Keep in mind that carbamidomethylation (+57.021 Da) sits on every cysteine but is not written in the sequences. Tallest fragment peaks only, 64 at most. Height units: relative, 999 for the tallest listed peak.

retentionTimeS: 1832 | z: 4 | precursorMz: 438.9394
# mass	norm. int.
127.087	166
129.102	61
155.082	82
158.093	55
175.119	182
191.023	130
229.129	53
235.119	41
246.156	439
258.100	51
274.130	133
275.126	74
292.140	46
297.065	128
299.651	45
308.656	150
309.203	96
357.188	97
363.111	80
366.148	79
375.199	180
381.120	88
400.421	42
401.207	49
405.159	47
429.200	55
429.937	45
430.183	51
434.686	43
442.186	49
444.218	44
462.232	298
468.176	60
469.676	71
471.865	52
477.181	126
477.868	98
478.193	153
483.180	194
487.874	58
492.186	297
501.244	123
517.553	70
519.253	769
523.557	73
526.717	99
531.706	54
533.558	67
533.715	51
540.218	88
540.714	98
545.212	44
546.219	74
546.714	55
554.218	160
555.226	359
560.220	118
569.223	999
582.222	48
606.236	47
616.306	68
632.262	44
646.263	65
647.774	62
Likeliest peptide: GPHHLDNSSPGPGSEAR, carrying a calcium ion in place of two protons (+37.947 Da) at an undetermined site 90%
From protein: Ataxin-2-like protein (Atxn2l, Q7TQH0)
Position in protein: 381-397
Protein's organism: Mus musculus
Observed mass: 1751.728 Da
Assignments:
175.119 → y1
246.156 → y2
375.199 → y3
462.232 → y4
519.253 → y5
616.306 → y6
308.656 → y6^2+
606.236 → y12^2+
487.874 → y14^3+
533.558 → y15^3+
400.421 → y15^4+
155.082 → b2
292.140 → b3
429.200 → b4
492.186 → b9^2+
540.714 → b10^2+
569.223 → b11^2+
646.263 → b13^2+
158.093 → y1-NH3
229.129 → y2-NH3
357.188 → y3-H2O
444.218 → y4-H2O
501.244 → y5-H2O
299.651 → y6-H2O^2+
274.130 → b3-H2O
483.180 → b9-H2O^2+
531.706 → b10-H2O^2+
560.220 → b11-H2O^2+
127.087 → a2
401.207 → a4
434.686 → parent-NH3^4+
235.119 → internal PH
275.126 → internal HH

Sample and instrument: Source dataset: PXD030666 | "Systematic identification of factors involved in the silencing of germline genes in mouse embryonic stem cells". In terms of species, the sample is from Mus musculus. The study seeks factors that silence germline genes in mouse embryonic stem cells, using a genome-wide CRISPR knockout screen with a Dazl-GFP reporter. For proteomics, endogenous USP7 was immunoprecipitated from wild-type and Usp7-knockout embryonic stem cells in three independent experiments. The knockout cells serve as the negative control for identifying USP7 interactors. Recorded for this sample: material: embryonic stem cells; genotype: Usp7 knockout; treatment: anti-USP7 immunoprecipitation; extract: USP7 immunoprecipitate. Protein digestion was performed with trypsin. MS/MS acquired on Q Exactive Plus.